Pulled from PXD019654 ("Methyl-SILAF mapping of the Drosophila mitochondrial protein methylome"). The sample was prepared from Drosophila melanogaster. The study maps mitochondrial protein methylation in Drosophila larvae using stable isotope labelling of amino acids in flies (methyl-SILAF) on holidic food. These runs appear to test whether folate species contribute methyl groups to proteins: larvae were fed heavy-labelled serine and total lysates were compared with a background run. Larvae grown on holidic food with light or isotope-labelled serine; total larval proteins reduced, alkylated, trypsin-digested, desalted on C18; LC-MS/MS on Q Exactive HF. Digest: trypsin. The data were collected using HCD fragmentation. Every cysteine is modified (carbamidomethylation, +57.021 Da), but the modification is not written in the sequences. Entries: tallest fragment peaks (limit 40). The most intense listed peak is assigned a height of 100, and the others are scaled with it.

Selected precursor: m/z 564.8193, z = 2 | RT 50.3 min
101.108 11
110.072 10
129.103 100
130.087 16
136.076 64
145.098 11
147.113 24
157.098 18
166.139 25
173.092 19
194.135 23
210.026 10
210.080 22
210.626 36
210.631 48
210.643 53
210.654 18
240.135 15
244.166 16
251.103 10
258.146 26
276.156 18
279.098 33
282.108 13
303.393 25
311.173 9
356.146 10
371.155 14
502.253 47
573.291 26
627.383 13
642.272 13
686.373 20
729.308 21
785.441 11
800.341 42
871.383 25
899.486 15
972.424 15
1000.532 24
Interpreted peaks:
- y1, 147.113
- y2, 276.156
- y4, 502.253
- y5, 573.291
- y6, 686.373
- y7, 785.441
- y8, 899.486
- y9, 1000.532
- b6, 627.383
- y1-H2O, 129.103
- y1-NH3, 130.087
- y2-H2O, 258.146
- a1, 101.108
- internal PEE, 356.146
Best match: KTNVLAPEEK
Match confidence: 99%
Modified residues: none | Elemental formula: C49H85N13O17 | Calculated mass: 1127.6186 Da | Intensity explained: 37% | Backbone bonds with an ion: 8 of 9 | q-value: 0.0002 | From protein: AFG3 like matrix AAA peptidase subunit 2, isoform A (Afg3l2, Q8T4G5) | Residues: 577-586 | Taxon: Drosophila melanogaster | Measured neutral mass: 1127.624 Da | Order not fixed by the main ion series: P7-E8